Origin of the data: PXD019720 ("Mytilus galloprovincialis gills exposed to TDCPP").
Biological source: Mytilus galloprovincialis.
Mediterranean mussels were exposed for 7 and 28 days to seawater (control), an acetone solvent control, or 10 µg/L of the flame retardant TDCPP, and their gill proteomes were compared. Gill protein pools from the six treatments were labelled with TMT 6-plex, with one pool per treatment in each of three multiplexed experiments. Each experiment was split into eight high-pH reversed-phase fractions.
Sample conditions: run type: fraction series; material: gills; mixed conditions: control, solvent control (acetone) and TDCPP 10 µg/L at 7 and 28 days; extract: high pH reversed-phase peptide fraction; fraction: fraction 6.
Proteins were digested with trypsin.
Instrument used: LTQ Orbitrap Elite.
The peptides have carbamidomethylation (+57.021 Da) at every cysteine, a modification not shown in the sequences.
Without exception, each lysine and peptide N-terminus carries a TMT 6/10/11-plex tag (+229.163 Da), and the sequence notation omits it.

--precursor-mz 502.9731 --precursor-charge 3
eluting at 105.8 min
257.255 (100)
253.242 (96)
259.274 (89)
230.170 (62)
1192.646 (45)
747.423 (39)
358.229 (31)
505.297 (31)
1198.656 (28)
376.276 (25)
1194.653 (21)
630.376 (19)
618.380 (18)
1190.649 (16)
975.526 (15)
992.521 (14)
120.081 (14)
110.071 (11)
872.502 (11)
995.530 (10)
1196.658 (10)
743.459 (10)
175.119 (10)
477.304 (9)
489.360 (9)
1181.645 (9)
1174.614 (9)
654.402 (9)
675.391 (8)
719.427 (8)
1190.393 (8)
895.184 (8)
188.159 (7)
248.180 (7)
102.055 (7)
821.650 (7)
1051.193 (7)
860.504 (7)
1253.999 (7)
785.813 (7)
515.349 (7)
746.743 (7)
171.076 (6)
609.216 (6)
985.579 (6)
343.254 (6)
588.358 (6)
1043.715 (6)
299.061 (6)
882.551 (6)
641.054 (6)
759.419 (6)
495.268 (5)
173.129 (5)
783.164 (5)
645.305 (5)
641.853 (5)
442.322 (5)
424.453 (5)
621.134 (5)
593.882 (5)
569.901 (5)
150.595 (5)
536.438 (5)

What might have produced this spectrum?
QFLELDRK, confident

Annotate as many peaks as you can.
376.276 [y1], 358.229 [b1], 505.297 [b2], 618.380 [b3], 747.423 [b4], 860.504 [b5], 975.526 [b6], 515.349 [y2-NH3], 630.376 [y3-NH3], 743.459 [y4-NH3], 872.502 [y5-NH3], 985.579 [y6-NH3], 477.304 [a2], 719.427 [a4], 102.055 [Imm-E], 120.081 [Imm-F], 230.170 [intact tag]

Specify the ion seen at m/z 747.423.
The ion at m/z 747.423 is b4, corresponding to the first 4 residues (QFLE), charge 1+.

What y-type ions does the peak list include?
y1.

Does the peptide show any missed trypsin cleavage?
1, after R7.

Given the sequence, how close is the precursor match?
Calc. m/z 502.9730, error +0.2 ppm.